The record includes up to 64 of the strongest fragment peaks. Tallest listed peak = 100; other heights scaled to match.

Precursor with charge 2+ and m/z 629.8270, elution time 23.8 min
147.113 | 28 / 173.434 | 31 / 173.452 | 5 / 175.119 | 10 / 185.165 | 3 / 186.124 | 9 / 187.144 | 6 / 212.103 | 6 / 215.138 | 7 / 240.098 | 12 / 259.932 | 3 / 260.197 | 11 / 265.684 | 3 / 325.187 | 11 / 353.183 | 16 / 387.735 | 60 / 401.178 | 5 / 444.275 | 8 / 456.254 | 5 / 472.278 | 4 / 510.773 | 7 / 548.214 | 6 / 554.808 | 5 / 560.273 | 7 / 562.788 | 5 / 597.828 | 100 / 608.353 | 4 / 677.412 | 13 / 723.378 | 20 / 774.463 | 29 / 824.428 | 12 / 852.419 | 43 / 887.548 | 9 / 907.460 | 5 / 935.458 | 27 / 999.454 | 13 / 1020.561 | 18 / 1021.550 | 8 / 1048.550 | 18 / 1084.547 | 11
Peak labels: y1 (147.113); y2 (260.197); b2 (240.098); b3 (353.183); b5 (608.353); b6 (723.378); b7 (852.419); b8 (999.454); y4-CH4SO (472.278); b8-CH4SO (935.458); a2 (212.103); a3 (325.187); a7 (824.428); prec-CH4SO++ (597.828); int(RDE) (401.178); int(RDEM(+15.99)) (548.214)
Interpretation: (-17.03)-QQIVRDEM(+15.99)LK, probability 99%
Backbone bonds with an ion: 7 of 9; Organism: Clostridioides difficile

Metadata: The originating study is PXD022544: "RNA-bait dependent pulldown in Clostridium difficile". The specimen is from Clostridioides difficile 630. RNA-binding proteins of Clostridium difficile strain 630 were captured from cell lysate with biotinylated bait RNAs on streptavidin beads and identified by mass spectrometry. Sample details: strain: 630; material: cell lysate; extract: RNA-bait pull-down eluate (streptavidin beads). The digesting enzyme was trypsin. Precursors were fragmented using HCD; instrument: Orbitrap Fusion.